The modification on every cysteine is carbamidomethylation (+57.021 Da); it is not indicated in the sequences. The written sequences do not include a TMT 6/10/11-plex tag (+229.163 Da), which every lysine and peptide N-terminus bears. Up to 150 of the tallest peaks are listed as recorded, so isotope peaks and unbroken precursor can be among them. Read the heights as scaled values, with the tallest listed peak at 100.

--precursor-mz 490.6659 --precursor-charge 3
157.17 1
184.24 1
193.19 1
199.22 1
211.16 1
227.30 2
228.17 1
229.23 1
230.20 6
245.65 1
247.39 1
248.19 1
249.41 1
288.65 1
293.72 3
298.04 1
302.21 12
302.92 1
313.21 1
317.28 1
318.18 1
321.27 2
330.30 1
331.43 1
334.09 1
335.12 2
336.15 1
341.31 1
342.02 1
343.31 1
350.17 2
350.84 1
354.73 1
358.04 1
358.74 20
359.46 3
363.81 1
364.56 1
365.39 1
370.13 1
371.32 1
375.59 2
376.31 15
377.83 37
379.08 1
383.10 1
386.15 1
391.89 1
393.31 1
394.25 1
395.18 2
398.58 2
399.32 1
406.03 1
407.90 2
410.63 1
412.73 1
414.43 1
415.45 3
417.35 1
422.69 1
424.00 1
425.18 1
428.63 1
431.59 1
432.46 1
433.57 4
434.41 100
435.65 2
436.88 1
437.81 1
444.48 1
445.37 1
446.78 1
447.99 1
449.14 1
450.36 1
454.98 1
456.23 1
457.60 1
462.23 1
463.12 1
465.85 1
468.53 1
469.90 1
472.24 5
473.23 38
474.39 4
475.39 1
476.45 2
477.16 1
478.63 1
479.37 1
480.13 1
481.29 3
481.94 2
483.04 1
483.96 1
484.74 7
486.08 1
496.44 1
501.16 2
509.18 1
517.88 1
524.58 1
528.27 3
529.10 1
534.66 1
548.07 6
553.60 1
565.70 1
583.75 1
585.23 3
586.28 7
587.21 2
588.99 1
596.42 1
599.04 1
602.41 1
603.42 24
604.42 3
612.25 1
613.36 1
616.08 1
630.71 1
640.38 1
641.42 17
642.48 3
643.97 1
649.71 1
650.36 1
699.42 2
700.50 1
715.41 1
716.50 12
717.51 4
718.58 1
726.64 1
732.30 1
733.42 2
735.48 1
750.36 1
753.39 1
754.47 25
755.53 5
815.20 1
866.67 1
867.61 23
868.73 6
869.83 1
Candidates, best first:
1. IANIILINK, probability 0.99
Formula: C63[13C]8H126N14[15N]2O16
Precursor mass error: +0.8 ppm
Matched intensity: 73%
Protein match: Cobalamin synthesis protein P47K (PAPYR_6463, A0ABQ8UME8)
Residues: 823-831
Taxon: Paratrimastix pyriformis
Order taken from the database: I1-N3, I7-N8
Annotation: {"302.21": "y3²⁺", "358.74": "y4²⁺", "376.31": "y1", "377.83": "b5²⁺", "415.45": "y5²⁺", "434.41": "b6²⁺", "473.23": "y2-NH3", "474.39": "y2-NH3 13C", "481.94": "b7-H2O²⁺", "528.27": "b3", "529.10": "b3 13C", "548.07": "b8²⁺", "603.42": "y3", "604.42": "y3 13C", "641.42": "b4", "642.48": "b4 13C", "716.50": "y4", "717.51": "y4 13C", "754.47": "b5", "755.53": "b5 13C", "867.61": "b6", "868.73": "b6 13C"}

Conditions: Source species: Paratrimastix pyriformis. Sample details: material: cells; tmt channels: differential centrifugation subcellular fractions (LOPIT). Digestion of the proteins employed trypsin. Instrument: Orbitrap Fusion, CID. Expect fragment mass errors of up to 0.5 m/z.